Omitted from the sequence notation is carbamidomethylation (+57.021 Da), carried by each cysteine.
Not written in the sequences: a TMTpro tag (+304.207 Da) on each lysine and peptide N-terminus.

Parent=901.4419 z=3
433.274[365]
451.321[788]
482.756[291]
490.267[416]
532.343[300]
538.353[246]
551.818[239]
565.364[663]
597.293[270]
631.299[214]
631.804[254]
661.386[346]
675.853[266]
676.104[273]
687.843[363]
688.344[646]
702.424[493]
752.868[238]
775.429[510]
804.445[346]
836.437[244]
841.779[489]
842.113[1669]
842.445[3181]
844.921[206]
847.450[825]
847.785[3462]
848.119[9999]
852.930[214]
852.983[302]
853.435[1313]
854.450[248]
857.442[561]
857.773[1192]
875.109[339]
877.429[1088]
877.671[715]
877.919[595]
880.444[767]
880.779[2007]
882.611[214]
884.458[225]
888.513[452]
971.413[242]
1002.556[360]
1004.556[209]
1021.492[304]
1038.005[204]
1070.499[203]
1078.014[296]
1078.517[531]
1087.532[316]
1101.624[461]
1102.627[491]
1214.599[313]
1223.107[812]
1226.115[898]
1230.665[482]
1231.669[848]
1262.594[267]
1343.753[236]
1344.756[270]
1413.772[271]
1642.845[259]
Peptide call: QVENINVEIS(+79.97)NDNM(+15.99)HNK
ID confidence: fairly confident
Lower-ranked matches: none found
Mods: phosphorylation on S10 and oxidation on M14
Monoisotopic mass: 2701.3028 Da
Precursor mass error: +0.4 ppm
Explained intensity: 15%
From protein: Serine/threonine-protein phosphatase (PF3D7_1018200, C6S3C9)
Species: Plasmodium falciparum
Residues whose order the peaks leave open: S10-M14
Fragment ions: 433.274 (b1), 451.321 (y1), 532.343 (b2), 565.364 (y2), 631.299 (y8-H3PO4 2+), 631.804 (y8-H3PO4 2+ isotope), 661.386 (b3), 687.843 (y9-H3PO4 2+), 702.424 (y3), 775.429 (b4), 888.513 (b5), 1002.556 (b6), 1101.624 (b7), 1102.627 (b7 isotope), 1230.665 (b8), 1343.753 (b9), 1344.756 (b9 isotope)

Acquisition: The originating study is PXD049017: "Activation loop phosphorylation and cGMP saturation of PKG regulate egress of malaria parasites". Material from Plasmodium falciparum 3D7 was analysed. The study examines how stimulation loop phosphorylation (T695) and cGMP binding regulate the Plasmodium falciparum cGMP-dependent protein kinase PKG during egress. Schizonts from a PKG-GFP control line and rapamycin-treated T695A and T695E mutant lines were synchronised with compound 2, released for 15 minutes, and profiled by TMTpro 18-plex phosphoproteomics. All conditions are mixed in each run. Sample details: strain: 3D7; material: schizonts; treatment: compound 2 for 2 h then washout for 15 min; extract: phosphopeptides (SMOAC TiO2 and Fe-NTA), high pH reversed-phase fraction; tmt mix: PKG-GFP control, pkg T695A and pkg T695E lines (rapamycin treated), 3 biological x 2 technical replicates; fraction: 4. The digestion used trypsin. For these measurements the instrument was Orbitrap Eclipse and fragmentation was done by CID.